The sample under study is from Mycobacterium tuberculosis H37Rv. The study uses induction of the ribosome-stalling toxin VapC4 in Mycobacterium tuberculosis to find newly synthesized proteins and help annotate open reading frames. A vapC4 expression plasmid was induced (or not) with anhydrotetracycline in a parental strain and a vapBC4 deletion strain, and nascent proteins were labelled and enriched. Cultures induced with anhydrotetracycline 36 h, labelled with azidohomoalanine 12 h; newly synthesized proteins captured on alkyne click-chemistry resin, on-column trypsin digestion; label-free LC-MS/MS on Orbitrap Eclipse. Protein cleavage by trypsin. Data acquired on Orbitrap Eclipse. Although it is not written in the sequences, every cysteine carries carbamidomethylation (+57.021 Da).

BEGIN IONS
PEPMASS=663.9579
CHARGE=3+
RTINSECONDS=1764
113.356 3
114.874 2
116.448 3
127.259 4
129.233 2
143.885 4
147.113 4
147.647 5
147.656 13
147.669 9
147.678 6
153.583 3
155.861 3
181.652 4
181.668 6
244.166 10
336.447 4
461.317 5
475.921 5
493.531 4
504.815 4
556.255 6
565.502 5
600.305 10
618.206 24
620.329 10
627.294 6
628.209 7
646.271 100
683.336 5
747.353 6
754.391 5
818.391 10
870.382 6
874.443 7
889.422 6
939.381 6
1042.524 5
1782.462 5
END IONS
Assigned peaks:
147.113	y1
244.166	y2
556.255	b5
600.305	y6
627.294	b6
747.353	y7
754.391	y8-CH4SO
818.391	y8
870.382	b9
889.422	y9
Peptide: AHTVM[+15.9949]AEGGCAAAM[+15.9949]GNANPK, probability 90%
Mods: oxidation on M5 and oxidation on M14
Calculated monoisotopic mass: 1988.8503 Da
Matched intensity: 20%
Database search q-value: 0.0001
From protein: Probable succinate dehydrogenase [iron-sulfur subunit] (Succinic dehydrogenase) (Rv0248c, O53670)
Protein's organism: Mycobacterium tuberculosis
Order not shown by the fragments: A1-M5, E7-G9, C10-A11, G15-N18